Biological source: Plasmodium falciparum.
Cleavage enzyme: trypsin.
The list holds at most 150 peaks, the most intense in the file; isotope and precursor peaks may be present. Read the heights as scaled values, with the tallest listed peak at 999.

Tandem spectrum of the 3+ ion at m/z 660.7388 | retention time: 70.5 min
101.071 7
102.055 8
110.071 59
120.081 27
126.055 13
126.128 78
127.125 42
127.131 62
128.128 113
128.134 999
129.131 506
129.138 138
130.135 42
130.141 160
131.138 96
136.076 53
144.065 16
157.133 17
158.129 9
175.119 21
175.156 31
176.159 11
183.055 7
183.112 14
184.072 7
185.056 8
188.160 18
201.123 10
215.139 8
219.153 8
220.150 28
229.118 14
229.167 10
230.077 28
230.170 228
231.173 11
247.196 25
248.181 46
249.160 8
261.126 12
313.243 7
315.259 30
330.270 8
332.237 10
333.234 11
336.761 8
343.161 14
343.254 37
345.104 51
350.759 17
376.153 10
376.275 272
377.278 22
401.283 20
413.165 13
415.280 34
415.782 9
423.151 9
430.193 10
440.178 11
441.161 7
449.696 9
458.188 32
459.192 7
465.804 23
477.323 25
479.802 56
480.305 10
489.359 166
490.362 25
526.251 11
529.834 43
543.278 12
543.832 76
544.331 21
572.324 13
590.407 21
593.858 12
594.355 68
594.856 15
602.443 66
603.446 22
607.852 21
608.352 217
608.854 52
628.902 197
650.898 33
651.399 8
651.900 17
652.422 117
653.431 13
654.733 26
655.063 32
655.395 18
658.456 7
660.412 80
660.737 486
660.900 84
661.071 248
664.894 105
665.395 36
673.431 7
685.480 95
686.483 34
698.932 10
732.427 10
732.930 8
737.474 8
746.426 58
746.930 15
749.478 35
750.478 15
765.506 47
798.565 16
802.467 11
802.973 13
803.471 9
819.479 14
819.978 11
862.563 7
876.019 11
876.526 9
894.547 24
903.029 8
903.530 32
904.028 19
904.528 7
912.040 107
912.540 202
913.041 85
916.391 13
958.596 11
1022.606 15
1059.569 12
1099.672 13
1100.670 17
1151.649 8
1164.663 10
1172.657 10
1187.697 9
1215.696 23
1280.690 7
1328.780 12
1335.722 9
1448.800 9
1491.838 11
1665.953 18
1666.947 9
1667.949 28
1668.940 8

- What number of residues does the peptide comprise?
  10 amino acid residues.

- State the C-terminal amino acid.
  Lysine (K)

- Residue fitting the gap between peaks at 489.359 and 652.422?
  Difference 163.063, in line with tyrosine (Y) (residue mass 163.063).

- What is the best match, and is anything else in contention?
  [TMT6plex]-LK[TMT6plex]EEQEIYIK[TMT6plex]
Conf.: 99%

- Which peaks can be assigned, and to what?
  imm. Q	101.071
imm. E	102.055
tag reporter	126.128
tag reporter	127.125
tag reporter	127.131
tag reporter	128.128
tag reporter	128.134
tag reporter	129.131
tag reporter	129.138
tag reporter	130.135
tag reporter	130.141
tag reporter	131.138
imm. Y	136.076
whole tag	230.170
whole tag isotope	231.173
a1	315.259
b1	343.254
b2++	350.759
y1	376.275
y1 isotope	377.278
b3++	415.280
b3++ isotope	415.782
b4++	479.802
b4++ isotope	480.305
y2	489.359
y2 isotope	490.362
b5++	543.832
b5++ isotope	544.331
b6++	608.352
b6++ isotope	608.854
y3	652.422
y3 isotope	653.431
p-H2O+++	654.733
p-H2O+++ isotope	655.063
p-H2O+++ 2nd isotope	655.395
p+++	660.737
p+++ isotope	661.071
b7++	664.894
b7++ isotope	665.395
b8++	746.426
b8++ isotope	746.930
y4	765.506
b9++	802.973
b9++ isotope	803.471
y9++	819.479
y9++ isotope	819.978
y5	894.547
b4	958.596
y6	1022.606
y7	1151.649
a6	1187.697
b6	1215.696
y8	1280.690
b7	1328.780
b8	1491.838

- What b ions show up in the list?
  b1, b2, b3, b4, b5, b6, b7, b8 and b9.